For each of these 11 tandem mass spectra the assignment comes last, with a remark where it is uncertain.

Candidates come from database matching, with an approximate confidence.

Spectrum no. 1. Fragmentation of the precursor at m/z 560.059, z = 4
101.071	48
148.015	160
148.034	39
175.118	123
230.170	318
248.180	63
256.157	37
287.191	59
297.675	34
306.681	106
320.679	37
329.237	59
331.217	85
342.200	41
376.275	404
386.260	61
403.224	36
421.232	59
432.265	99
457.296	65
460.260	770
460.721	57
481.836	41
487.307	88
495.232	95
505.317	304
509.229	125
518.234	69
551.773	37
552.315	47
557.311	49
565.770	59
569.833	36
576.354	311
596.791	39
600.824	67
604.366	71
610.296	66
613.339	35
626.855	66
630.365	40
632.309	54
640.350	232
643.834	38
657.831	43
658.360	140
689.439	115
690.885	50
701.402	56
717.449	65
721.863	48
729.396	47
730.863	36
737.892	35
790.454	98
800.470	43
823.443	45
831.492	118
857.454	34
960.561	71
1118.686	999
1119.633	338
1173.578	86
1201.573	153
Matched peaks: no ion series assigned
First choice: unknown

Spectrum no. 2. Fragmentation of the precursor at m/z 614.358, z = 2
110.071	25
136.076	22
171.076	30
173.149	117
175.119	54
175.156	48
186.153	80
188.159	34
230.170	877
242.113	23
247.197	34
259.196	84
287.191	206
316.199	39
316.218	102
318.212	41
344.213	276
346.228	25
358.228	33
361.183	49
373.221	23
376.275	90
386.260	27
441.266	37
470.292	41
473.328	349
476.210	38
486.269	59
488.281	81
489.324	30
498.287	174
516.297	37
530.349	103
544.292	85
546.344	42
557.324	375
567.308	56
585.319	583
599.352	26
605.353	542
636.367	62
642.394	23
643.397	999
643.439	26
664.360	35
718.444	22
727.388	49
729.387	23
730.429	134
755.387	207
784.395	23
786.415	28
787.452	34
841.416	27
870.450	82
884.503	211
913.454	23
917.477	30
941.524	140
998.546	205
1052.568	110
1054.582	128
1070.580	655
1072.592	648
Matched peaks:
y4: 643.397
tag ion: 230.170
b5: 585.319
prec-H2O++: 605.353
a5: 557.324
y2: 473.328
b2: 344.213
y7: 884.503
b7: 755.387
b1: 287.191
b4: 498.287
y8: 941.524
y5: 730.429
y3: 530.349
a2: 316.218
y1: 376.275
a1: 259.196
b5-H2O: 567.308
a7: 727.388
a4: 470.292
b3: 441.266
y6: 787.452
int. P(+15.99)G: 171.076
int. PGS: 242.113
First choice: (+229.16)-GGPGSP(+15.99)GPK(+229.16) [0.65]

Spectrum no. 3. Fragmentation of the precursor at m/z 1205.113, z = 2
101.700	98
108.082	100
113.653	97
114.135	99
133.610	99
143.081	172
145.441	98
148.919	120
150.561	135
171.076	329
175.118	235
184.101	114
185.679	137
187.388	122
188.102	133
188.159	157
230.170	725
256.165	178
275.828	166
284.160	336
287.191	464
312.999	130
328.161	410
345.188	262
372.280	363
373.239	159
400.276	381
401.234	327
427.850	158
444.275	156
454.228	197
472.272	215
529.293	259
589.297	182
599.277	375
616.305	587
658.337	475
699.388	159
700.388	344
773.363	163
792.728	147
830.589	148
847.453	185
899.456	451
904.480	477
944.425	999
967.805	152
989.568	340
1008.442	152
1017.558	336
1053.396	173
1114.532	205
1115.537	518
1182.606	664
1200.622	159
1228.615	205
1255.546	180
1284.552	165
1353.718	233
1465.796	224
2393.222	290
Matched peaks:
b8: 944.425
tag ion: 230.170
y12: 1182.606
y6: 616.305
b5: 658.337
b1: 287.191
y9: 899.456
y3-NH3: 328.161
y6-NH3: 599.277
int. GLP(+15.99): 284.160
int. P(+15.99)G: 171.076
b2: 401.234
y3: 345.188
b4: 529.293
y1: 175.118
y15: 1465.796
b3: 472.272
b10: 1114.532
int. P(+15.99)GLP(+15.99)G: 454.228
int. P(+15.99)G-CO: 143.081
a2: 373.239
a3: 444.275
First choice: (+229.16)-GNAGENGDIGLP(+15.99)GLP(+15.99)GLP(+15.99)GTP(+15.99)GR [0.70]

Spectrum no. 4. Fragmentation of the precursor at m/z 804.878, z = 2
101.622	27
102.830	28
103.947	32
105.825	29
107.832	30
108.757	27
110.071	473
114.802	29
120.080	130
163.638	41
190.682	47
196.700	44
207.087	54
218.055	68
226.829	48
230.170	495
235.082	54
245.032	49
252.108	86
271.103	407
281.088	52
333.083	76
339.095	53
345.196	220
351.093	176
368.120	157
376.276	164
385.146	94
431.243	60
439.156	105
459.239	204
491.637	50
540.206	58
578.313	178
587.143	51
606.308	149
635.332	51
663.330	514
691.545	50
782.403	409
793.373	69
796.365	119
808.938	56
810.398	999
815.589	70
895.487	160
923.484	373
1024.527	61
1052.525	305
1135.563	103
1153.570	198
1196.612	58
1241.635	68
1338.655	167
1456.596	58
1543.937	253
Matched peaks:
b5: 810.398
b4: 663.330
tag ion: 230.170
Imm-H: 110.071
a5: 782.403
y2: 271.103
b6: 923.484
b7: 1052.525
b1: 345.196
b2: 459.239
b8: 1153.570
a3: 578.313
b10: 1338.655
a6: 895.487
y3-NH3: 368.120
b3: 606.308
Imm-F: 120.080
prec-NH3++: 796.365
y4-NH3: 439.156
b8-H2O: 1135.563
y3: 385.146
int. NH: 252.108
b5-NH3: 793.373
a7: 1024.527
a2: 431.243
y5-NH3: 540.206
a4: 635.332
First choice: (+229.16)-DNFGFIETANHD [0.99]
Modified residues: a TMT 6/10/11-plex tag on the N-terminus
Chemical formula: C68[13C]4H102N17[15N]O24
Bonds covered: 10 of 11
Organism: Mus musculus
Stretches of unproven order: H11-D12

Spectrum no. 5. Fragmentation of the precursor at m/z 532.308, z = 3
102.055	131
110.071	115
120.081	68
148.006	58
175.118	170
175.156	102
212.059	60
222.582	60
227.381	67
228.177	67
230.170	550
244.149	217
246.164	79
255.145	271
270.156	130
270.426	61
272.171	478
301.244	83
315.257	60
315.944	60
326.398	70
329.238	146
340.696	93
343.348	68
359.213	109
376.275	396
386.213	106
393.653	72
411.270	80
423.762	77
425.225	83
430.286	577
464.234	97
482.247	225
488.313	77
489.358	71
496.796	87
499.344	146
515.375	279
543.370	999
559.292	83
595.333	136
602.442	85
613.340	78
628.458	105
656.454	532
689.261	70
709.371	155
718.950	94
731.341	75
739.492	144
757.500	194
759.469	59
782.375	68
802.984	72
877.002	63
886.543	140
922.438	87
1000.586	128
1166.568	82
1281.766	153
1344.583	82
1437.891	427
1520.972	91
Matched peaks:
b3: 543.370
b2: 430.286
tag ion: 230.170
b4: 656.454
y2: 272.171
a3: 515.375
y2-NH3: 255.145
y4: 482.247
b5: 757.500
y1: 175.118
y6: 709.371
b1: 329.238
b5-H2O: 739.492
b6: 886.543
y5: 595.333
Imm-E: 102.055
b7: 1000.586
Imm-H: 110.071
a4: 628.458
y4-H2O: 464.234
y8-NH3: 922.438
y3: 425.225
a1: 301.244
First choice: (+229.16)-VTLITENLGH(+15.99)PR [0.75]

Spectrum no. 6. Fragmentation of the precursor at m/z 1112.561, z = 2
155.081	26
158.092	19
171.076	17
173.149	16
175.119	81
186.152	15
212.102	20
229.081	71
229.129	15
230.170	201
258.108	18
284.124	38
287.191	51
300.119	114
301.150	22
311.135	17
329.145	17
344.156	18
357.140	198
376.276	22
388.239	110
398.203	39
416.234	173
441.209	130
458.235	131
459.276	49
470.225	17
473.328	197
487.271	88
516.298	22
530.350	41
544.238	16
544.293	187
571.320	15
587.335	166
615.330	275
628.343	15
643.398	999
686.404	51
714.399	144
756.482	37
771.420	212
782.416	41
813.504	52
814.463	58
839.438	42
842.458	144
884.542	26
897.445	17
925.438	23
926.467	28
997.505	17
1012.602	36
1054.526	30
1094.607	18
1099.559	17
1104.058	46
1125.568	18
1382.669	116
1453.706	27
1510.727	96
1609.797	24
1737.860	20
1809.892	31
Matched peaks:
b5: 615.330
b7: 771.420
tag ion: 230.170
b4: 544.293
b2: 416.234
a5: 587.335
b6: 714.399
b8: 842.458
y4: 458.235
y4-NH3: 441.209
y16: 1382.669
a2: 388.239
y18: 1510.727
b3: 487.271
y1: 175.119
a8: 814.463
b1: 287.191
a6: 686.404
a3: 459.276
prec-NH3++: 1104.058
y9: 839.438
y8: 782.416
int. PGE: 284.124
y12: 1054.526
y10: 926.467
y17: 1453.706
int. GP: 155.081
y19: 1609.797
a4: 516.298
y21: 1737.860
int. GPG: 212.102
y1-NH3: 158.092
y3-NH3: 344.156
y13: 1125.568
int. EAG: 258.108
y11: 997.505
b11: 1099.559
int. P(+15.99)G: 171.076
int. EAGA: 329.145
y6: 628.343
y5: 571.320
First choice: (+229.16)-GEAGAVGAP(+15.99)GSAGASGPGGLPGER [0.70]

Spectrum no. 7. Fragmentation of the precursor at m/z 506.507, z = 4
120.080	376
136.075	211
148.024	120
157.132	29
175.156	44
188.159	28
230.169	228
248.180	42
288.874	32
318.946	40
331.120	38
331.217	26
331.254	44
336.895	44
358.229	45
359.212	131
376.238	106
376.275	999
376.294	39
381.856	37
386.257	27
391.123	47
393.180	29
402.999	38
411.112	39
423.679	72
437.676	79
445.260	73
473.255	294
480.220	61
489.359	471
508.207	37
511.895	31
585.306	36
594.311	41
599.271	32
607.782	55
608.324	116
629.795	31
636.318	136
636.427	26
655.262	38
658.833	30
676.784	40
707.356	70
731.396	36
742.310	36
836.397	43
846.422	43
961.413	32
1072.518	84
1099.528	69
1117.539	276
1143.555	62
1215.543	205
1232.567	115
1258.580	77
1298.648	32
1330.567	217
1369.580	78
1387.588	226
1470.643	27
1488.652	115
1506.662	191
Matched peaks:
y1: 376.275
y2: 489.359
Imm-F: 120.080
b2: 473.255
tag ion: 230.169
b10: 1387.588
b9: 1330.567
Imm-Y: 136.075
b8: 1215.543
b3: 636.318
b1: 359.212
a3: 608.324
b10-H2O: 1369.580
a2: 445.260
b4: 707.356
b5: 836.397
y8++: 594.311
y8-H2O++: 585.306
y9-H2O: 1298.648
y9++: 658.833
y3: 636.427
a1: 331.217
First choice: (+229.16)-ENYAELLDDGFLK(+229.16) + a calcium ion in place of two protons (+37.947 Da) (site open) [0.90]
Organism: Mus musculus

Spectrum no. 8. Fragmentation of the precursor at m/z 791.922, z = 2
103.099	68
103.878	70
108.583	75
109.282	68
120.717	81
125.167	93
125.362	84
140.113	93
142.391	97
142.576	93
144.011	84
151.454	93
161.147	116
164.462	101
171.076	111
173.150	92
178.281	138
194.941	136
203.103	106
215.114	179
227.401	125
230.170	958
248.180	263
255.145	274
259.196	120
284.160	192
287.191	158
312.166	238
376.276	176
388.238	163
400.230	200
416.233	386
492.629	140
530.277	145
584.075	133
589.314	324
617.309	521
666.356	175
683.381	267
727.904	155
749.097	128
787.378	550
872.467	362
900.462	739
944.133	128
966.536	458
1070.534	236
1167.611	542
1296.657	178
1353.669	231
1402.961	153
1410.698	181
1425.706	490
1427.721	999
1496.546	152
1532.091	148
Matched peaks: no ion series assigned
First choice: unassigned

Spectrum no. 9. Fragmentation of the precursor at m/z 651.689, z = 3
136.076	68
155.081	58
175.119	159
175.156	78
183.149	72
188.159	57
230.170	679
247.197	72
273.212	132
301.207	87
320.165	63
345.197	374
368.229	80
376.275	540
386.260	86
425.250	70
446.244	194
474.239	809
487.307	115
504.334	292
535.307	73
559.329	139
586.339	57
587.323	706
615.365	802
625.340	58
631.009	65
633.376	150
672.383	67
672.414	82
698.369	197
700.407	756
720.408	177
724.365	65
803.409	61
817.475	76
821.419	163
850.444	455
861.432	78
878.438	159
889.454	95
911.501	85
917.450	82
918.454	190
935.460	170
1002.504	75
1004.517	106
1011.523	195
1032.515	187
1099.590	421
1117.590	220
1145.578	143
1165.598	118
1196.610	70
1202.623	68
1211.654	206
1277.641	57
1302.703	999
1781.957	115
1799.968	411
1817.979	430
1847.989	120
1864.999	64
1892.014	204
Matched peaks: no ion series assigned
First choice: no confident match

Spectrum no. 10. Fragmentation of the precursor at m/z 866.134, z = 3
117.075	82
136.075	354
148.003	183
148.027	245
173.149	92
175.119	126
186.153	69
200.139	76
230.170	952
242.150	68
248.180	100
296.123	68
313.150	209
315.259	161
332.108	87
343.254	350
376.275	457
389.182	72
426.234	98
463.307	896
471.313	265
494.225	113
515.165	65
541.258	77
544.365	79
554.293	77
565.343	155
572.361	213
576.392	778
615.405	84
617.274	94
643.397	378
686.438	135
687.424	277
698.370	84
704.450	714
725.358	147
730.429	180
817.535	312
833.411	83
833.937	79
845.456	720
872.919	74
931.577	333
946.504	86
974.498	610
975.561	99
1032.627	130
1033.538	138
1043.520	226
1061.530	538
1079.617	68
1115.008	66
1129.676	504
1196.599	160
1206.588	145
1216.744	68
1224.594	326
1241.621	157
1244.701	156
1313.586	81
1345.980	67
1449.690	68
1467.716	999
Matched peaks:
b11: 1467.716
tag ion: 230.170
y2: 463.307
y3: 576.392
y4: 704.450
y8: 1129.676
y1: 376.275
Imm-Y: 136.075
y6: 931.577
y5: 817.535
y4-NH3: 687.424
int. PTN: 313.150
y9: 1244.701
y8++: 565.343
b11-H2O++: 725.358
y4-H2O: 686.438
y7: 1032.627
int. PTNI: 426.234
int. SDE: 332.108
b13++: 833.411
int. PTNIQ: 554.293
b2: 242.150
First choice: LQTASDESYK(+229.16)DPTNIQLSK(+229.16) [0.99]
Modified residues: a TMT 6/10/11-plex tag on K10 and a TMT 6/10/11-plex tag on K19
Chemical formula: C107[13C]8H188N26[15N]2O39
Bonds covered: 10 of 18
Organism: Mus musculus
Stretches of unproven order: L1-Q2, T3-K10

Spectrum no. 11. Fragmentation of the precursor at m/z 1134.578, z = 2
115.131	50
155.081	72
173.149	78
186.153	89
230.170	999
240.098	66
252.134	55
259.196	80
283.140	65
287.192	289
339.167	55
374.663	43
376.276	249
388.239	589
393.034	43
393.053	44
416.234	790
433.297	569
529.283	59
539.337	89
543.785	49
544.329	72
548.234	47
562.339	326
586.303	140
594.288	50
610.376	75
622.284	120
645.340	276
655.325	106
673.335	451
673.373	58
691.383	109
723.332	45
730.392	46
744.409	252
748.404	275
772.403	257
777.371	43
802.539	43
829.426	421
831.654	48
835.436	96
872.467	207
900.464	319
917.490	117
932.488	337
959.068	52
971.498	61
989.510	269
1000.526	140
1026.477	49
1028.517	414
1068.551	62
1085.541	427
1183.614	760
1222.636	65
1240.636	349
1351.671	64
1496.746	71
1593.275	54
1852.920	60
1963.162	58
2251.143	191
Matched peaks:
tag ion: 230.170
b2: 416.234
y10: 1183.614
a2: 388.239
y2: 433.297
b5: 673.335
b10: 1085.541
b7: 829.426
b9: 1028.517
y11: 1240.636
y7: 932.488
y3: 562.339
b8: 900.464
b1: 287.192
a5: 645.340
y5: 748.404
y8: 989.510
b6: 772.403
a6: 744.409
y1: 376.276
a8: 872.467
a9: 1000.526
b4: 586.303
y4: 691.383
b5-H2O: 655.325
y6: 835.436
a1: 259.196
int. GP: 155.081
y3-H2O: 544.329
y14: 1496.746
y11-H2O: 1222.636
int. QGP: 283.140
y12-NH3: 1351.671
y9-H2O: 1068.551
y8-H2O: 971.498
y18: 1852.920
b3: 529.283
y4-H2O: 673.373
int. PGPS: 339.167
int. GPP: 252.134
y5-H2O: 730.392
First choice: (+229.16)-GEP(+15.99)GSVGAQGPPGPSGEEGK(+229.16) [0.90]
Modified residues: a TMT 6/10/11-plex tag on the N-terminus, oxidation on P3 and a TMT 6/10/11-plex tag on K20
Chemical formula: C90[13C]8H156N24[15N]2O35
Bonds covered: 18 of 19
Organism: Mus musculus
Stretches of unproven order: none

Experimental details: The sample was prepared from Mus musculus. Organ cryosections UV-crosslinked (254 nm) or not, lysed, poly(A) RNPs captured on LNA2.T beads and RNase-eluted; SP3 digestion, TMT10plex labelling, high-pH fractionation; nano-LC C18 on Orbitrap Fusion Lumos, positive DDA. Protease for the digest: trypsin. Mass spectrometer: Orbitrap Fusion Lumos.